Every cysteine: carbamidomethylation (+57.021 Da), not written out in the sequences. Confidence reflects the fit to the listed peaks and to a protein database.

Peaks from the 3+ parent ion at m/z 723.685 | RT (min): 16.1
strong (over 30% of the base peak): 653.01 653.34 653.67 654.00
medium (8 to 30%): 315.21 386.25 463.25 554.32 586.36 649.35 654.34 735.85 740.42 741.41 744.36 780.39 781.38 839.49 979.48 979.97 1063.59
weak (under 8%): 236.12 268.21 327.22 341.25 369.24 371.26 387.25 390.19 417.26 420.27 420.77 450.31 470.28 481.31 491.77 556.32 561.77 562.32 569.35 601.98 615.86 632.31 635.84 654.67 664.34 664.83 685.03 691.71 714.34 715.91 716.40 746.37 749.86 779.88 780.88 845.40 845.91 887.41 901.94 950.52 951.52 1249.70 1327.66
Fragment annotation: 327.22: y6²⁺, 417.26: y4, 420.27: y8²⁺, 554.32: y5, 562.32: y11-H2O²⁺, 635.84: y12²⁺, 653.01: y19³⁺, 653.34: y6, 740.42: y7, 744.36: y14²⁺, 749.86: b15-H2O²⁺, 779.88: y15²⁺, 839.49: y8, 845.40: y16²⁺, 901.94: y17²⁺, 1327.66: y13
Best match: VIPGLMACGEAACVSVHGANR
Assignment confidence: 99%
Formula: C89H149N29O28S3 | Explained intensity: 41% | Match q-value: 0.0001

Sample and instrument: organism=Saccharomyces cerevisiae. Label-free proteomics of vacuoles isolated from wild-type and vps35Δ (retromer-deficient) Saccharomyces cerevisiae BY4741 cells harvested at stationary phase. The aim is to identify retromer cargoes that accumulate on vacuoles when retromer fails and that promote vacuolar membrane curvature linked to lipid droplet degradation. The proteins had been digested by trypsin. Expect fragment mass errors of up to 0.5 m/z.